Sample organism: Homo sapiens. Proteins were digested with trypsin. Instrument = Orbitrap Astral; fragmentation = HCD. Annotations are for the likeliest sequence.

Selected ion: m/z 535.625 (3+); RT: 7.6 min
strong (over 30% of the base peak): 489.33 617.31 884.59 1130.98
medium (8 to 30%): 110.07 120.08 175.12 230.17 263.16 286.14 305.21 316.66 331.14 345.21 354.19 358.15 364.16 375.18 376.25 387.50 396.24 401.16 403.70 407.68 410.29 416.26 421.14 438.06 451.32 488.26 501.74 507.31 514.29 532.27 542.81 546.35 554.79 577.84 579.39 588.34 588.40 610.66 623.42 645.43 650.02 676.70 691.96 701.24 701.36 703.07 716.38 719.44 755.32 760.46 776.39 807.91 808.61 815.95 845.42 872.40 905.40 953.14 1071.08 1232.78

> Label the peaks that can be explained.
y1 +R at 175.12 | y3 +PC at 375.18 | y4 +L at 488.26 | y5 +E at 617.31 | y6 +V at 716.38 | y7 +E at 845.42 | b1 +(tmtpro)-A at 376.25 | b2 +L at 489.33 | b3 +V at 588.40 | b4 +G at 645.43 | b5 +D at 760.46 | y3-NH3 at 358.15 | cleaved tag at 305.21

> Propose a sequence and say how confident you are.
(tmtpro)-ALVGDEVELPCR
Probability correct: 0.99

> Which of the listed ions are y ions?
y1, y3, y4, y5, y6 and y7.